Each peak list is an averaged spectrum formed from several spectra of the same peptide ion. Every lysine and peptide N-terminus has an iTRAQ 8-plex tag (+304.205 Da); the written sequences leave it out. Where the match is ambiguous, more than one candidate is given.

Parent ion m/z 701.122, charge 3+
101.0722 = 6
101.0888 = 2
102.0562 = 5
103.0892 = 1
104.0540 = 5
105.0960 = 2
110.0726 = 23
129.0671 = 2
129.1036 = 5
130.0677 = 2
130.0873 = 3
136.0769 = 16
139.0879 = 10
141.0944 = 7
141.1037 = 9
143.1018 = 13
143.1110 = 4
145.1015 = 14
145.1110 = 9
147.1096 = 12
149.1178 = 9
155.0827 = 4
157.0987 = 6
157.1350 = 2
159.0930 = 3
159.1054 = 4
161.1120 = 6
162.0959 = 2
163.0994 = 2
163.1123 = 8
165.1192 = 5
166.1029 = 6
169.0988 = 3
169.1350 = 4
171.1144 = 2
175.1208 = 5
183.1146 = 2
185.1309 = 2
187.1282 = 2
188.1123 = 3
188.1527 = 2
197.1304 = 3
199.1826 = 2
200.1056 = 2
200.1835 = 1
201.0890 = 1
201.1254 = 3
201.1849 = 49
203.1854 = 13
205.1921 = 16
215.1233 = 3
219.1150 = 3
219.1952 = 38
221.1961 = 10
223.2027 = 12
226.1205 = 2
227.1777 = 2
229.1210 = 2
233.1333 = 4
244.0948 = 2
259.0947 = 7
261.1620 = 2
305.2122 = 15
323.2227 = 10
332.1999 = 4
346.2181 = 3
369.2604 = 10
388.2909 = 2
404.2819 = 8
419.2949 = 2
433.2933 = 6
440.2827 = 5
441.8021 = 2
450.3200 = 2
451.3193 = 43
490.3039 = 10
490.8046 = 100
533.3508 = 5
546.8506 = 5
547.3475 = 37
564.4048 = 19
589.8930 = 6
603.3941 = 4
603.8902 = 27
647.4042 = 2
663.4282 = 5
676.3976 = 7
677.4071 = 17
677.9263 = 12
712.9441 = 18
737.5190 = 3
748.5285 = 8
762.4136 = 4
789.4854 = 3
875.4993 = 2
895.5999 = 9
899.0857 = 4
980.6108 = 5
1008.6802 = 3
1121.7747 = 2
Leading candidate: KQDIIFAILK (very high)
Modified residues: only the fixed ones; Chemical formula: C78[13C]21H169N22[15N]3O23; Calculated monoisotopic mass: 2100.3439 Da; Explained intensity: 38%; Backbone bonds with an ion: 9 of 9
Fragment matches:
ion	m/z
imm Q	101.0722
intact tag	305.2122
internal IFA	332.1999
b1^2	369.2604
b2^2	433.2933
y1	451.3193
b3^2	490.8046
b4^2	547.3475
y2	564.4048
b5^2	603.8902
b7^2	712.9441
b1	737.5190
y4	748.5285
y5	895.5999
b3	980.6108
y6	1008.6802
y7	1121.7747

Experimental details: The biological source of the sample is Escherichia coli. These are HCD spectra.